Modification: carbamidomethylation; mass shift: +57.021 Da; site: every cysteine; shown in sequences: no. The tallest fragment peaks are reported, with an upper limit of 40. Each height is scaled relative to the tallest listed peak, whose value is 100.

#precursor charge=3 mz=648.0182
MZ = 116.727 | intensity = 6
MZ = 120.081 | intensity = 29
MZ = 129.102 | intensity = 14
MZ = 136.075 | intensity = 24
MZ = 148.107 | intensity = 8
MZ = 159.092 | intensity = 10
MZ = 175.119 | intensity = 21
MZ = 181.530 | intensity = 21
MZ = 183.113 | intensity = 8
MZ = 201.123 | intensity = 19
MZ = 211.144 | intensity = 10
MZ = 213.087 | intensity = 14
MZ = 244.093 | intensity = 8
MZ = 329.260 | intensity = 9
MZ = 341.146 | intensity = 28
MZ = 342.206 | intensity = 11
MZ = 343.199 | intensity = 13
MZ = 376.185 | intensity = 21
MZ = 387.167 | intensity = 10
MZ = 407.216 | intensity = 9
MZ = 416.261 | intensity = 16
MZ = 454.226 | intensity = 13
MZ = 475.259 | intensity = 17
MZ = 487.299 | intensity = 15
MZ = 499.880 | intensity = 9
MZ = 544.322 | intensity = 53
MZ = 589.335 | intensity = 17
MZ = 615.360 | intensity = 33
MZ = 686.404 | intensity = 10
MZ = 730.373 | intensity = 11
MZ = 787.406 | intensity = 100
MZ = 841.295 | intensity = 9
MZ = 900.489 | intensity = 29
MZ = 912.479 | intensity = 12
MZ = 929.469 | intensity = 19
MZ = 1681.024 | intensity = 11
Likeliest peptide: VTLQFPDQLLGDAGAVAAR
ID confidence: almost certain, 99%
Modifications: none; Formula: C86H140N24O27; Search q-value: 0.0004; Protein: 2-(3-amino-3-carboxypropyl)histidine synthase subunit 2 (Dph2, Q9CR25); Taxon: Mus musculus; Precursor neutral mass: 1941.033 Da
Interpreted peaks: 120.081 immonium F | 175.119 y1 | 183.113 b2-18 | 201.123 b2 | 213.087 int. PD | 244.093 int. DQ | 341.146 int. PDQ | 343.199 int. TLQ | 416.261 y4 | 487.299 y5 | 544.322 y6 | 589.335 b5 | 615.360 y7 | 787.406 y9 | 900.489 y10 | 929.469 b8

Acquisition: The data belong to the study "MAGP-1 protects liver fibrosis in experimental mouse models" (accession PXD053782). Organism: Mus musculus. Conditions of this sample: material: liver extracellular matrix scaffold; genotype: wild type (Mfap2+/+ littermate); treatment: carbon tetrachloride (CCl4) injection; time: 8 weeks of CCl4; extract: decellularized insoluble matrix, in-solution digest. Digestion protease: trypsin. Data were collected with HCD fragmentation on LTQ Orbitrap Elite.